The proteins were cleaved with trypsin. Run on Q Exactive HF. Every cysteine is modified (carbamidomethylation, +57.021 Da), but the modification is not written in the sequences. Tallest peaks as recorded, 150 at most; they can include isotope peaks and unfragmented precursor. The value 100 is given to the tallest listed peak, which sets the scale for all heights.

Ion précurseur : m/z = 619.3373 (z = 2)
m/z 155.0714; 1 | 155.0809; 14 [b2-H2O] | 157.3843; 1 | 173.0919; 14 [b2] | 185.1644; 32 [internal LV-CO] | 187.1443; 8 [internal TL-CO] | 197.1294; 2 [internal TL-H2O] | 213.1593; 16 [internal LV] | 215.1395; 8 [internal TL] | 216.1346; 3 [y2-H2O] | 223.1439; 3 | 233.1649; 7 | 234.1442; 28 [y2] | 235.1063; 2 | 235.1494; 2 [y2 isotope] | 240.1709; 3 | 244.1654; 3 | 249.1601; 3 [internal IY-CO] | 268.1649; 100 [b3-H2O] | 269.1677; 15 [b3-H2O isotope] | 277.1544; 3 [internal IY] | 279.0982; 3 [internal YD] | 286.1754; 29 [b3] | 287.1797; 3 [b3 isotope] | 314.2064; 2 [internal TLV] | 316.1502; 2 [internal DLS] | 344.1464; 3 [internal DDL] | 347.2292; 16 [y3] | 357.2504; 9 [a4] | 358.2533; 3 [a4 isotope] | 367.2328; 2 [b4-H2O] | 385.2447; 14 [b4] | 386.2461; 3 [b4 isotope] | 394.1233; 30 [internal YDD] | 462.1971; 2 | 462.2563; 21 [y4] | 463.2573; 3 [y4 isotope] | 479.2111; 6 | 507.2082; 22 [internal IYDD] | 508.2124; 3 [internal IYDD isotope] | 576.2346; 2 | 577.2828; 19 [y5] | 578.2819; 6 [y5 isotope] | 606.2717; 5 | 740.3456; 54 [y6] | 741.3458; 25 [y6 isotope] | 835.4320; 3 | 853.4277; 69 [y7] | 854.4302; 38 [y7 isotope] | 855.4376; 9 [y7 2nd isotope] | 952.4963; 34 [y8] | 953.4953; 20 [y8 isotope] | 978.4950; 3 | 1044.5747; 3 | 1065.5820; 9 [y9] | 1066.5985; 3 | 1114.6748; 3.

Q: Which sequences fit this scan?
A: ATLVIYDDLSK
Estimated confidence: 0.99

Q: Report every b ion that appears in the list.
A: b2, b3 and b4.

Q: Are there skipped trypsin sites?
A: It has none.

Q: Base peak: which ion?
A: The peak at m/z 268.1649 belongs to b3-H2O, i.e. the first 3 residues (ATL), charge 1+ after loss of water.